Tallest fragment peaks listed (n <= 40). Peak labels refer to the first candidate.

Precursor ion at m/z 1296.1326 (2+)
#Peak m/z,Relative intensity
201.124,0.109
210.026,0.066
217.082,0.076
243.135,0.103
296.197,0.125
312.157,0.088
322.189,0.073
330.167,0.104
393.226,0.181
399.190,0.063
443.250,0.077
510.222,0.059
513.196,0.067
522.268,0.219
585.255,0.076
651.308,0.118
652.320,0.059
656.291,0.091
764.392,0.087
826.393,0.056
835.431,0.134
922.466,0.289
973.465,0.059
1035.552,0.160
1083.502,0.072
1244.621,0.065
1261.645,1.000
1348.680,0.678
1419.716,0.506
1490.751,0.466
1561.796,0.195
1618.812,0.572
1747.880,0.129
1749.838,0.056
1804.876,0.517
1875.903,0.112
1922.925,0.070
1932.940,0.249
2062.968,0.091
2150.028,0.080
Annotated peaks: b2 at 201.12, int ES at 217.08, int LE at 243.14, b3-H2O at 296.20, int SLE-H2O at 312.16, y2 at 322.19, int SLE at 330.17, y3 at 393.23, b4 at 443.25, y4 at 522.27, y5 at 651.31, y6 at 764.39, b9-H2O at 826.39, y7 at 835.43, y8 at 922.47, y9 at 1035.55, b12-H2O at 1083.50, y11-NH3 at 1244.62, y11 at 1261.65, y12 at 1348.68, y13 at 1419.72, y14 at 1490.75, y15 at 1561.80, y16 at 1618.81, y18 at 1804.88, y19 at 1875.90, b21-H2O at 1922.93, y20 at 1932.94
Plausible peptides:
1) LSLESEGAGEGAAASPELSALEEAFR (confidence 0.99)
Modified residues: none
Theoretical neutral mass: 2590.2399 Da
Error: +4.2 ppm
Intensity explained: 88%
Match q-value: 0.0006
Protein's organism: Homo sapiens
Precursor neutral mass: 2590.251 Da
Stretches of unproven order: L1-S2, L3-E4, S5-E6, G9-E10, P16-E17, F25-R26

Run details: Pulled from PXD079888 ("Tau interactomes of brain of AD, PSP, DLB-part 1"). Species: Homo sapiens. Sample conditions: material: postmortem brain; clinical group: dementia with Lewy bodies; treatment: pull-down with T18 anti-misfolded tau antibody. Proteolysis: trypsin. Instrument: Q Exactive (fragmentation by HCD).